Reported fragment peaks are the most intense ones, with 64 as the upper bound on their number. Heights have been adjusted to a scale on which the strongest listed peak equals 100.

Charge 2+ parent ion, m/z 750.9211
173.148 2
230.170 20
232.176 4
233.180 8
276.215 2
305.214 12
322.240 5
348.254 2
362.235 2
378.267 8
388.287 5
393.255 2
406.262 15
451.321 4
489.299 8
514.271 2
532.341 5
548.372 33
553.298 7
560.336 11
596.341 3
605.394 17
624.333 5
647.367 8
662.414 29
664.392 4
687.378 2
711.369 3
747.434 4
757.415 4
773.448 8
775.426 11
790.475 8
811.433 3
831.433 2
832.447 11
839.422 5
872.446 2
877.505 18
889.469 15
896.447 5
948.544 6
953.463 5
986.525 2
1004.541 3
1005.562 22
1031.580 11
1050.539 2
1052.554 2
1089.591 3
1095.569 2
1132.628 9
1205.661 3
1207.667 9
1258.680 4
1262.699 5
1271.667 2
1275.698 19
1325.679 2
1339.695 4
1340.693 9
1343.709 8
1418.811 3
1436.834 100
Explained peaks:
y1 451.32
y2 548.37
y3 605.39
y4 662.41
y5 790.48
y6 877.51
y7 948.54
y8 1095.57
b1 406.26
b2 553.30
b3 624.33
b4 711.37
b5 839.42
b6 896.45
b7 953.46
y5-NH3 773.45
y8-CH4SO 1031.58
b2-CH4SO 489.30
b3-CH4SO 560.34
b4-CH4SO 647.37
b5-CH4SO 775.43
b6-CH4SO 832.45
b7-CH4SO 889.47
b8-CH4SO 986.53
a1 378.27
a3 596.34
a5 811.43
cleaved tag 305.21
Putative peptide: (+304.21)-TM(+15.99)ASQGGPK(+304.21) [0.99]
PTMs: a TMTpro tag on the N-terminus, oxidation on M2 and a TMTpro tag on K9
Intensity explained: 49%
From protein: Conserved oligomeric Golgi complex subunit 3 (Cog3, Q8CI04)
Position in protein: 716-724
Species: Mus musculus
Precursor neutral mass: 1499.828 Da
Residues the ladder does not order: none

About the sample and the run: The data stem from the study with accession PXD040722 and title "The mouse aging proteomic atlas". The sample is from Mus musculus. Sample details: strain: C57BL/6J; genotype: wild type; mixed in run: ages 6, 15, 24 and 30 months. Proteins were proteolysed with trypsin. The experiment used Orbitrap Fusion Lumos as its mass spectrometer.